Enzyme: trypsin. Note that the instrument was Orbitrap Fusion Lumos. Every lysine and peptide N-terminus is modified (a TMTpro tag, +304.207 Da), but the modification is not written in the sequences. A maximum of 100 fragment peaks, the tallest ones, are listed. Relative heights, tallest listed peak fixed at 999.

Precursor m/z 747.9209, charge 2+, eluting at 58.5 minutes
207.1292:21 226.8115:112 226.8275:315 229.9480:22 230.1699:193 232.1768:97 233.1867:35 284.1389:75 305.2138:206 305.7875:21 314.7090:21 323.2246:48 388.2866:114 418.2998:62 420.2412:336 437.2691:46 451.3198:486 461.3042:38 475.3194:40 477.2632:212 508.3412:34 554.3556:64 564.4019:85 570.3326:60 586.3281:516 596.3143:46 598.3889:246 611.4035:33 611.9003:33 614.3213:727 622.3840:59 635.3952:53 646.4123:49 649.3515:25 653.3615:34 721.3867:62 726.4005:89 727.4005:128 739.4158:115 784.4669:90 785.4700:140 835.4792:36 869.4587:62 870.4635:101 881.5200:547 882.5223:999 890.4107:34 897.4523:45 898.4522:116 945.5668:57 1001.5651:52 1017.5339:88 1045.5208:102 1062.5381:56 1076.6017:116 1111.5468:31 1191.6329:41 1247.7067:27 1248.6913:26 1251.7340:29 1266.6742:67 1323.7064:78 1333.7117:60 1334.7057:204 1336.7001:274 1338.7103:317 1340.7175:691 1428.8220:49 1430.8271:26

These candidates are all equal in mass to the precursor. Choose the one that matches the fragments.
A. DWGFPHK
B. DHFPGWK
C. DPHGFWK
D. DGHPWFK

D (DGHPWFK).

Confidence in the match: firm, 99%
Ions assigned:
tag ion: 305.2138
b1: 420.2412
y1: 451.3198
b2: 477.2632
a3: 586.3281
b3-18: 596.3143
y2: 598.3889
b3: 614.3213
y3: 784.4669
a5: 869.4587
y4: 881.5200
b5: 897.4523